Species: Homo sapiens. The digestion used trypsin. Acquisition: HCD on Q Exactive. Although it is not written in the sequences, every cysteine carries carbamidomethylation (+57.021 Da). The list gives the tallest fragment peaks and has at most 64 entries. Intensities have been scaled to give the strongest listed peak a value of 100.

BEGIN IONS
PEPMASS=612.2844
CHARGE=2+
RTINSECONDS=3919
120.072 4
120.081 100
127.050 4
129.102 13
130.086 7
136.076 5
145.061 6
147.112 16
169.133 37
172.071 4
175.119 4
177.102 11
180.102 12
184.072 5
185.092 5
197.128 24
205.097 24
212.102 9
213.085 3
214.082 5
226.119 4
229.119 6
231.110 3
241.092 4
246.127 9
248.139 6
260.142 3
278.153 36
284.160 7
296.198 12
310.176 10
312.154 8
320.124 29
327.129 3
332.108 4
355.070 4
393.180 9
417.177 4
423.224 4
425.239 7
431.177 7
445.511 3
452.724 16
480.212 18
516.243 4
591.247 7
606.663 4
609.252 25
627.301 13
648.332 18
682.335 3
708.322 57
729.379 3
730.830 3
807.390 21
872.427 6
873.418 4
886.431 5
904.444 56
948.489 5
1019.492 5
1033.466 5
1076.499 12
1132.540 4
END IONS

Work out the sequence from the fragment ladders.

Neutral mass 1222.554 Da (precursor m/z 612.2844, 2+).

y-ion series, C-terminus onward, starting at 19.018 (water plus a proton):
y1 147.112: +128.094 = K
y2 278.153: +131.041 = M
y3 393.180: +115.027 = D
y4 480.212: +87.032 = S
y5 609.252: +129.040 = a mass that would fit E
y6 708.322: +99.070 = V
y7 807.390: +99.068 = V
y8 904.444: +97.054 = P
y10 1076.499: +172.055 = perhaps D + G (order unknown)
Intact peptide (MH+) less the final y ion: 147.06 = F

b series | from N-terminus | start H+ (1.007):
b2 205.097: +204.090 = perhaps F + G (order unknown)
b3 320.124: +115.027 = D
b4 417.177: +97.053 = P
b5 516.243: +99.066 = V

Across the two ladders, b 205.097 to the complement of y 1076.499: 57.03 = G

Result: FGDPVV[gap 129.040]SDMK, incomplete where a mass is shown.

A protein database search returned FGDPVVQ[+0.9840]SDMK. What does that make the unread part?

129.040 = Q[+0.9840] (calculated 129.043)
Whole peptide: calculated 1222.554 Da, measured 1222.554.

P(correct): 99%
Peaks accounted for: 120.081 is imm F; 129.102 is y1-18; 130.086 is y1-17; 147.112 is y1; 169.133 is internal PV-28; 177.102 is a2; 185.092 is internal DP-28; 197.128 is internal PV; 205.097 is b2; 213.085 is internal DP; 229.119 is internal VQ[+0.9840]; 260.142 is y2-18; 278.153 is y2; 296.198 is internal PVV; 312.154 is internal DPV; 320.124 is b3; 332.108 is internal Q[+0.9840]SD; 393.180 is y3; 417.177 is b4; 425.239 is internal PVVQ[+0.9840]; 431.177 is internal VQ[+0.9840]SD; 452.724 is y8^2; 480.212 is y4; 516.243 is b5; 591.247 is y5-18; 609.252 is y5; 627.301 is internal PVVQ[+0.9840]SD; 708.322 is y6; 807.390 is y7; 886.431 is y8-18; 904.444 is y8; 1076.499 is y10